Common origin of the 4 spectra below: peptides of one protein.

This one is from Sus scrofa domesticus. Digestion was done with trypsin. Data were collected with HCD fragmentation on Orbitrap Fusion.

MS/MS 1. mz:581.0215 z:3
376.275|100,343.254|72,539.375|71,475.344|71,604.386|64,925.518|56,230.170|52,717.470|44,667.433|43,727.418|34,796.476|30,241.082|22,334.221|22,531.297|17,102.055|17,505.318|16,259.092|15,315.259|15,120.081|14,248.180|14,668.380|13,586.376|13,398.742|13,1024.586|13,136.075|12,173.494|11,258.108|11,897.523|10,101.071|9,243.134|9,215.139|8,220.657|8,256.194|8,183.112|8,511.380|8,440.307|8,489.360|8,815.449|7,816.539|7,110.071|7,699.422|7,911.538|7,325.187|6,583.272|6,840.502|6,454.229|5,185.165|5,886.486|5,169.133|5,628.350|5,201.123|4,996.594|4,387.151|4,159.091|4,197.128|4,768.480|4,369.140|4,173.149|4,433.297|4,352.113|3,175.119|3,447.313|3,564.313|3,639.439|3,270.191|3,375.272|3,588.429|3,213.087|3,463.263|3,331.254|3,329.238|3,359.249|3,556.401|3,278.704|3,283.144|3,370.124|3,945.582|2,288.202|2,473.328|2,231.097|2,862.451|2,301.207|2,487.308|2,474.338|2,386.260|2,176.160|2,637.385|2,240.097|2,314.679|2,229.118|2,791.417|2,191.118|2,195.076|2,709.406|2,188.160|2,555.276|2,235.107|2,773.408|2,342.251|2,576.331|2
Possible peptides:
1. (+229.16)-IPVQEEVIEVK(+229.16) - 0.99
Marked peaks: 101.071 = imm. Q; 102.055 = imm. E; 169.133 = internal PV-CO; 197.128 = internal PV; 201.123 = internal EV-CO; 215.139 = internal IE-CO; 229.118 = internal EV; 230.170 = cleaved tag; 231.097 = internal EE-CO; 240.097 = internal QE-H2O; 241.082 = internal EE-H2O; 243.134 = internal IE; 258.108 = internal QE; 259.092 = internal EE; 315.259 = a1; 325.187 = internal PVQ; 343.254 = b1; 359.249 = y1-NH3; 369.140 = internal QEE-H2O; 376.275 = y1; 387.151 = internal QEE; 440.307 = b2; 454.229 = internal PVQE; 475.344 = y2; 511.380 = a3; 539.375 = b3; 583.272 = internal PVQEE; 586.376 = y3-H2O; 604.386 = y3; 639.439 = a4; 667.433 = b4; 717.470 = y4; 768.480 = a5; 796.476 = b5; 816.539 = y5; 897.523 = a6; 925.518 = b6; 945.582 = y6; 996.594 = a7; 1024.586 = b7

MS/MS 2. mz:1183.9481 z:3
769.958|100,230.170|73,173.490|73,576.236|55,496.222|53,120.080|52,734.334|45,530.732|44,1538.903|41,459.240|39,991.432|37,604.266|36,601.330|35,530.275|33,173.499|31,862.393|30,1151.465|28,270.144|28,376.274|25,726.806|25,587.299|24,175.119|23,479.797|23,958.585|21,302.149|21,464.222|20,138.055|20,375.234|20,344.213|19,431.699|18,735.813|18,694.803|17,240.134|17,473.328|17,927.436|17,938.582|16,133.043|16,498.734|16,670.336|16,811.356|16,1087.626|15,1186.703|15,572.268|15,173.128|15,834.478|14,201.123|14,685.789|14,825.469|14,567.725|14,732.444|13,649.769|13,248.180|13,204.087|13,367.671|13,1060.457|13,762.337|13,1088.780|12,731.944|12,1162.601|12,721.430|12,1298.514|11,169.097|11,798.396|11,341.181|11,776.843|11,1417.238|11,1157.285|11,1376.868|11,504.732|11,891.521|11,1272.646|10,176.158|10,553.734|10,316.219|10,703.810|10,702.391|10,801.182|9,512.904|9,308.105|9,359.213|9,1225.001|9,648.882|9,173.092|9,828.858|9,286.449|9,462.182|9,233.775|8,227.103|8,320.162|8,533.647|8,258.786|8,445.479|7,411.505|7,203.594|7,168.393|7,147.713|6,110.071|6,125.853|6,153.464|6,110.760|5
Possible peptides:
1. (+229.16)-NDAGM(+15.99)QEC(+57.02)FATVSILEPAAIVEK(+229.16)PESIR - 0.99
Marked peaks: 120.080 = imm. F; 133.043 = imm. C(cam); 175.119 = y1; 230.170 = cleaved tag; 240.134 = internal PAA; 302.149 = internal FAT-H2O; 316.219 = a1; 320.162 = internal FAT; 344.213 = b1; 375.234 = y3; 459.240 = b2; 479.797 = y6++; 530.275 = b3; 587.299 = b4; 601.330 = y5; 670.336 = b5-CH4SO; 721.430 = y11++; 734.334 = b5; 769.958 = y12++; 798.396 = b6-CH4SO; 825.469 = y13-H2O++; 834.478 = y13++; 862.393 = b6; 927.436 = b7-CH4SO; 958.585 = y6; 991.432 = b7; 1087.626 = y7; 1151.465 = b8; 1186.703 = y8; 1538.903 = y12

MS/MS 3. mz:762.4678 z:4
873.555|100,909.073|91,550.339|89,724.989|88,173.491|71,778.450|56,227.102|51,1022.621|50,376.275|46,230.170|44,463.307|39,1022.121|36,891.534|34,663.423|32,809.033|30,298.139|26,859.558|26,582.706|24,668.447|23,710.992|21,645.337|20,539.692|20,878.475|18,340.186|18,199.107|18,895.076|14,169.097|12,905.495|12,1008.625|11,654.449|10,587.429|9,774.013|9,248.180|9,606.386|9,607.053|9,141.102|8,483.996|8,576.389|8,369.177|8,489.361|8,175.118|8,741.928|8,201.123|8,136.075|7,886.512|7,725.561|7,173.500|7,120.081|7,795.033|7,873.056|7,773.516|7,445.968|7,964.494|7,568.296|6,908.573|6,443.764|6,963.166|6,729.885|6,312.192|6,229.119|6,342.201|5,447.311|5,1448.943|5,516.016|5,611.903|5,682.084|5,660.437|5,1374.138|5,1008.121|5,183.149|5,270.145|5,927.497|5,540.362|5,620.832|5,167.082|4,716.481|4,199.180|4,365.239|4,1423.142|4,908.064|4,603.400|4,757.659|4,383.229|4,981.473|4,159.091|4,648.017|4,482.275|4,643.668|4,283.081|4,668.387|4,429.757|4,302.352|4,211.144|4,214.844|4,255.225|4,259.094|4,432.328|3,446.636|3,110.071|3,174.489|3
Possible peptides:
1. (+229.16)-K(+229.16)PLRPTALIPAEAPEIIDISSK(+229.16) - 0.99
Marked peaks: 141.102 = internal PA-CO; 169.097 = internal PA; 183.149 = internal PL-CO; 199.107 = internal PT; 201.123 = internal IS; 211.144 = internal PL; 227.102 = internal PE; 229.119 = internal ID; 230.170 = cleaved tag; 270.145 = internal PTA; 298.139 = internal PAE; 340.186 = internal PEI; 342.201 = internal IID; 369.177 = internal PAEA; 376.275 = y1; 383.229 = internal PTAL; 445.968 = b8+++; 463.307 = y2; 516.016 = b10+++; 539.692 = b11+++; 550.339 = y3; 568.296 = internal PEIID; 576.389 = b6++; 582.706 = b12+++; 587.429 = b1; 606.386 = b13+++; 611.903 = b7++; 663.423 = y4; 668.447 = b8++; 716.481 = b9-NH3++; 724.989 = b9++; 773.516 = b10++; 774.013 = b10++ isotope; 778.450 = y5; 809.033 = b11++; 873.555 = b12++; 891.534 = y6; 909.073 = b13++; 1022.121 = b15++; 1022.621 = b15++ isotope

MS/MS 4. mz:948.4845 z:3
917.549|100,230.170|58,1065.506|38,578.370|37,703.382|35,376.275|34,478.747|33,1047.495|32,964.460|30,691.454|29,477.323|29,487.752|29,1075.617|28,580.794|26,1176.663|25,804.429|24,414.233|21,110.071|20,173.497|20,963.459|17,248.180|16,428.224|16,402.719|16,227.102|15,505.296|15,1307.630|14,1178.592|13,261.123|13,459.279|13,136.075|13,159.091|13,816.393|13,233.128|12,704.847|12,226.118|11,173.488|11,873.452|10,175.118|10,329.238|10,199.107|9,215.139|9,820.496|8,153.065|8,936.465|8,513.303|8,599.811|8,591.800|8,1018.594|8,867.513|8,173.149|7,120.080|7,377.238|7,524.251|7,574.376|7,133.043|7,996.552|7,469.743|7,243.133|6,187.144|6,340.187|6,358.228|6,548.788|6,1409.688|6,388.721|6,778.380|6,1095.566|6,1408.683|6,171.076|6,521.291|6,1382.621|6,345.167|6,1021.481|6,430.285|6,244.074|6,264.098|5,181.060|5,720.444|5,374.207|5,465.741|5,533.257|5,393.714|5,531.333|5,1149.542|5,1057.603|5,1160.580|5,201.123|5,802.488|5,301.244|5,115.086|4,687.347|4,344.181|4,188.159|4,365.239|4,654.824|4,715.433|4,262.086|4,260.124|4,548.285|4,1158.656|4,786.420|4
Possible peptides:
1. (+229.16)-VTTGDTC(+57.02)TLEC(+57.02)TVTGTPELTTK(+229.16) - 0.98
Marked peaks: 133.043 = imm. C(cam); 187.144 = internal TL-CO; 199.107 = internal TP; 201.123 = internal TV; 215.139 = internal TL; 227.102 = internal PE; 230.170 = cleaved tag; 243.133 = internal LE; 244.074 = internal TC(+57.02)-H2O; 260.124 = internal TTG; 262.086 = internal TC(+57.02); 301.244 = a1; 329.238 = b1; 340.187 = internal PEL; 344.181 = internal TLE; 376.275 = y1; 430.285 = b2; 459.279 = y6++; 477.323 = y2; 531.333 = b3; 578.370 = y3; 691.454 = y4; 703.382 = b5; 786.420 = b6-H2O; 802.488 = y5-H2O; 804.429 = b6; 820.496 = y5; 917.549 = y6; 936.465 = a7; 964.460 = b7; 1018.594 = y7; 1047.495 = b8-H2O; 1057.603 = y8-H2O; 1065.506 = b8; 1075.617 = y8; 1158.656 = y9-H2O; 1160.580 = b9-H2O; 1176.663 = y9; 1178.592 = b9; 1307.630 = b10

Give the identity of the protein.
Titin (A0A480SN35).